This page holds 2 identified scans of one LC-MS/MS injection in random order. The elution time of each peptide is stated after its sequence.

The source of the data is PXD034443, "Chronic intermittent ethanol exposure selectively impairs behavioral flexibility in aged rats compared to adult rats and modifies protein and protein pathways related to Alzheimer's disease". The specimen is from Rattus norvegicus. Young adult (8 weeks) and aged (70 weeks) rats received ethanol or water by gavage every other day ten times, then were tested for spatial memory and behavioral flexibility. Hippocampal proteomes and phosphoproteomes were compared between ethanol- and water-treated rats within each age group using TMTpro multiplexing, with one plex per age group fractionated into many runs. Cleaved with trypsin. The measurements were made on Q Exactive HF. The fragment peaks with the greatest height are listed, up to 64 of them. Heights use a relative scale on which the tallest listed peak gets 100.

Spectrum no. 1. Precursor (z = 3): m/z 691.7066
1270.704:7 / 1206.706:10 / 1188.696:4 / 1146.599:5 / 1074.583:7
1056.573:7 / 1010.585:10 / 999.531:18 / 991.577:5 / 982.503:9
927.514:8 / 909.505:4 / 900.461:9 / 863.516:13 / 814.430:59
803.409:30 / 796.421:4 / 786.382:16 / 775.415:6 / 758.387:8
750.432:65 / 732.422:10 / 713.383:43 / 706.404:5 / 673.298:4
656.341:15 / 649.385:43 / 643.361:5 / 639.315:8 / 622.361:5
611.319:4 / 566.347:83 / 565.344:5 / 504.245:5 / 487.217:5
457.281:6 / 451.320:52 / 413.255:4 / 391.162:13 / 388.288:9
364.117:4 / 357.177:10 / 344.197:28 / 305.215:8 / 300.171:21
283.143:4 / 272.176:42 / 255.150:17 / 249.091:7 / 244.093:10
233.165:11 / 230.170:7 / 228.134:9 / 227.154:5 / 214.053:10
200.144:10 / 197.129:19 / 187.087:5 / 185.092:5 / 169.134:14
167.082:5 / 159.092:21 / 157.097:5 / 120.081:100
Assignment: WLLNEFPVFITM(ox)DK(tmtpro)
Reliability: 99%
Fragment assignments: 120.081 [imm F]; 159.092 [imm W]; 169.134 [int. PV-CO]; 197.129 [int. PV]; 228.134 [int. LN]; 244.093 [int. NE]; 249.091 [int. TM(ox)]; 272.176 [a2]; 300.171 [b2]; 305.215 [tag ion]; 344.197 [int. FPV]; 357.177 [int. LNE]; 364.117 [int. TM(ox)D]; 391.162 [int. NEF]; 413.255 [b3]; 451.320 [y1]; 457.281 [int. PVFI]; 504.245 [int. LNEF]; 566.347 [y2]; 639.315 [b5-NH3]; 649.385 [y3-CH4SO]; 656.341 [b5]; 713.383 [y3]; 750.432 [y4-CH4SO]; 775.415 [a6]; 786.382 [b6-NH3]; 796.421 [y4-H2O]; 803.409 [b6]; 814.430 [y4]; 863.516 [y5-CH4SO]; 900.461 [b7]; 909.505 [y5-H2O]; 927.514 [y5]; 982.503 [b8-NH3]; 999.531 [b8]; 1010.585 [y6-CH4SO]; 1056.573 [y6-H2O]; 1074.583 [y6]; 1146.599 [b9]; 1206.706 [y8-CH4SO]; 1270.704 [y8]
Eluted at 101.4 min

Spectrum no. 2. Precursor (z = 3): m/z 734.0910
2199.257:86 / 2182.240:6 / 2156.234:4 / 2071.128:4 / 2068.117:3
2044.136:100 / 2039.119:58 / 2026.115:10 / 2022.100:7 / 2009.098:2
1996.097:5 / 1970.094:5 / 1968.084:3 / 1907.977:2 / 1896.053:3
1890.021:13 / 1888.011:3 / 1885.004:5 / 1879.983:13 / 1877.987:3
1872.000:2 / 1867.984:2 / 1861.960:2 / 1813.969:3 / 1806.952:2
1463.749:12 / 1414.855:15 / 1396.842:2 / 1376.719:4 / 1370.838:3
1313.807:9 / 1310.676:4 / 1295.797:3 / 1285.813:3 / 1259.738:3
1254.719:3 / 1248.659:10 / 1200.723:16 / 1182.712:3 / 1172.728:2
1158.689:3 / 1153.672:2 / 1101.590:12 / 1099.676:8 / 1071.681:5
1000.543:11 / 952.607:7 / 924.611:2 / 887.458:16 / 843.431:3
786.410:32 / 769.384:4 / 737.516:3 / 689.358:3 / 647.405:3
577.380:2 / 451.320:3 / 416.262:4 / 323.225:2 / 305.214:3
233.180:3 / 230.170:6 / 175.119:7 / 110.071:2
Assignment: (tmtpro)-K(tmtpro)SQFTITPGSEQIR
Reliability: 99%
Fragment assignments: 175.119 [y1]; 305.214 [tag ion]; 416.262 [y3]; 689.358 [y6]; 737.516 [b1]; 769.384 [y7-NH3]; 786.410 [y7]; 887.458 [y8]; 924.611 [a3]; 952.607 [b3]; 1000.543 [y9]; 1071.681 [a4]; 1099.676 [b4]; 1101.590 [y10]; 1172.728 [a5]; 1182.712 [b5-H2O]; 1200.723 [b5]; 1248.659 [y11]; 1285.813 [a6]; 1295.797 [b6-H2O]; 1313.807 [b6]; 1376.719 [y12]; 1396.842 [b7-H2O]; 1414.855 [b7]; 1463.749 [y13]
Eluted at 55.6 min